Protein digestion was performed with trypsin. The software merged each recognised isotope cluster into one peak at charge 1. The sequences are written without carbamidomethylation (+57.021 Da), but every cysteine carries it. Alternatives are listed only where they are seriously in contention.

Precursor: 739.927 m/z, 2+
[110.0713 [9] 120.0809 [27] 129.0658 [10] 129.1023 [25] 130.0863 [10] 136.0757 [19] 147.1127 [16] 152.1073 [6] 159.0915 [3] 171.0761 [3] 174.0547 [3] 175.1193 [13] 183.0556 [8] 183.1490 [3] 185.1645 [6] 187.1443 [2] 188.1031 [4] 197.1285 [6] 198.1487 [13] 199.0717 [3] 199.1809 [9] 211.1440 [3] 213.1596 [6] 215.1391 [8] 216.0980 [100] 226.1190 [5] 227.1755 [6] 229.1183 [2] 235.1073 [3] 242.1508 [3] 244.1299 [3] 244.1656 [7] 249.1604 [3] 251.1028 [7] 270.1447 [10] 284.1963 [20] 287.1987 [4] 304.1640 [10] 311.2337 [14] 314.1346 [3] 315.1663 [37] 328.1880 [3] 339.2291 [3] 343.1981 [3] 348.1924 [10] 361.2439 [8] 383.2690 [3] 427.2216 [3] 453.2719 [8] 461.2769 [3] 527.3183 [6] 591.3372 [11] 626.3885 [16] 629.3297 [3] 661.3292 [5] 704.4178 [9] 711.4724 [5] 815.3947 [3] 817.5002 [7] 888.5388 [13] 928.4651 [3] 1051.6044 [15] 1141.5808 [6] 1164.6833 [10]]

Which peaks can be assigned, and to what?
m/z 129.1023: y1-18
m/z 130.0863: y1-17
m/z 136.0757: imm(Y)
m/z 147.1127: y1
m/z 185.1645: internal VL-28
m/z 187.1443: internal IT-28
m/z 188.1031: a2
m/z 197.1285: internal IT-18
m/z 199.0717: b2-17
m/z 199.1809: internal LI-28
m/z 213.1596: internal VL
m/z 215.1391: internal IT
m/z 216.0980: b2
m/z 227.1755: internal LI
m/z 235.1073: internal YA
m/z 315.1663: b3
m/z 348.1924: internal LYA
m/z 361.2439: y3
m/z 461.2769: internal LYAL
m/z 591.3372: y5
m/z 704.4178: y6
m/z 817.5002: y7
m/z 888.5388: y8
m/z 1051.6044: y9
m/z 1164.6833: y10

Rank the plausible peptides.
{"TNVLYALITETIK": 0.99}

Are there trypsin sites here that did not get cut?
No.

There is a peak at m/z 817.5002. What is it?
That peak, m/z 817.5002, is y7: the last 7 residues (LITETIK), charge 1+.